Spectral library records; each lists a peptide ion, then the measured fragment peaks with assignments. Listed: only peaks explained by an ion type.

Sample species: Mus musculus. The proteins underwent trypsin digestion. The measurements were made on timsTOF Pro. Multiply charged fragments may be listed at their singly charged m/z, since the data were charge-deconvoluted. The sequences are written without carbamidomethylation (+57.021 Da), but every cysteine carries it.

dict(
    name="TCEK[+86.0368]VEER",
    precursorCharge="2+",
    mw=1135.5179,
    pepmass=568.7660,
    ms2=[(262.084, 6, "b(2)"), (304.156, 1, "y(2)"), (391.125, 3, "b(3)"), (433.202, 9, "y(3)"), (509.232, 2, "y(7)-H2O²⁺"), (532.269, 15, "y(4)"), (605.254, 9, "b(4)"), (704.329, 1, "b(5)"), (728.395, 1, "y(5)-H2O"), (746.401, 18, "y(5)"), (833.369, 2, "b(6)"), (857.438, 2, "y(6)-H2O"), (875.443, 43, "y(6)"), (1035.474, 15, "y(7)"), (1136.520, 100, "prec")]
)
How sure: 90%

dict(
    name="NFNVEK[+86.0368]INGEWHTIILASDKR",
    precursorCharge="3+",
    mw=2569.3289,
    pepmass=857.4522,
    ms2=[(234.123, 2, "a(2)"), (262.120, 1, "b(2)"), (376.162, 2, "b(3)"), (475.231, 2, "b(4)"), (604.273, 4, "b(5)"), (689.396, 1, "y(6)"), (801.386, 2, "b(6)-NH3"), (802.481, 3, "y(7)"), (818.402, 3, "b(6)"), (820.435, 5, "y(14)²⁺"), (884.930, 1, "b(14)²⁺"), (931.491, 2, "b(7)"), (1039.553, 2, "y(17)-H2O²⁺"), (1146.614, 1, "y(19)-NH3²⁺"), (1752.936, 10, "y(15)"), (1967.074, 8, "y(16)"), (2096.117, 19, "y(17)"), (2195.180, 10, "y(18)"), (2268.124, 1, "b(19)"), (2309.228, 16, "y(19)"), (2456.304, 3, "y(20)"), (2570.342, 100, "prec")]
)
How sure: 90%